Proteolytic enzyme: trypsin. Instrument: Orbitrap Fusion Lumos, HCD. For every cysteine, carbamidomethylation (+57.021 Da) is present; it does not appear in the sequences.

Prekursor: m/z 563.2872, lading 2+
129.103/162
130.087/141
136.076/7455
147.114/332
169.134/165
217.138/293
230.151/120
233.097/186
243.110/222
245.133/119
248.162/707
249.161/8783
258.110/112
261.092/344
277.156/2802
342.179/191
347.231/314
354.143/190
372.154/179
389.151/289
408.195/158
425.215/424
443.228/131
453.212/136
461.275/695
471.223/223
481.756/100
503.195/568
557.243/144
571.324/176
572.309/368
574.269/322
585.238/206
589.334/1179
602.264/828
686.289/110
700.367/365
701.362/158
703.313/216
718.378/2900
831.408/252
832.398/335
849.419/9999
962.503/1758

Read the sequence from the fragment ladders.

The precursor appears at m/z 563.2872 with charge 2+; its neutral mass is 1124.560 Da.

Reading the y ions from the C-terminus, with water plus a proton (19.018) as the start:
y1 147.114: +128.096 = K
y2 248.162: +101.048 = T
y3 347.231: +99.069 = V
y4 461.275: +114.044 = N
y5 589.334: +128.059 = Q
y6 718.378: +129.044 = E
y7 849.419: +131.041 = M
y8 962.503: +113.084 = L/I
Remaining mass between the last y ion and MH+: 163.06 = Y

b ladder from the N-terminus, baseline proton = 1.007:
b2 277.156: +276.149 = perhaps L/I + Y (order unknown)
b3 408.195: +131.039 = M

YLMEQNVTK is the matched peptide, and its calculated mass is 1124.554 Da. Telling L from I takes more than these masses.

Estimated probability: 0.99
Explained peaks:
147.114,y1 +K
248.162,y2 +T
347.231,y3 +V
461.275,y4 +N
589.334,y5 +Q
718.378,y6 +E
849.419,y7 +M
425.215,y7^2
962.503,y8 +L
481.756,y8^2
277.156,b2 +YL
408.195,b3 +M
129.103,y1-H2O
130.087,y1-NH3
230.151,y2-H2O
571.324,y5-H2O
572.309,y5-NH3
700.367,y6-H2O
831.408,y7-H2O
832.398,y7-NH3
249.161,a2
217.138,int(LM-CO)
233.097,int(ME-CO)
243.110,int(QN)
245.133,int(LM)
258.110,int(EQ)
261.092,int(ME)
342.179,int(QNV)
354.143,int(EQN-H2O)
372.154,int(EQN)
389.151,int(MEQ)
443.228,int(QNVT)
471.223,int(EQNV)
503.195,int(MEQN)
136.076,Y immonium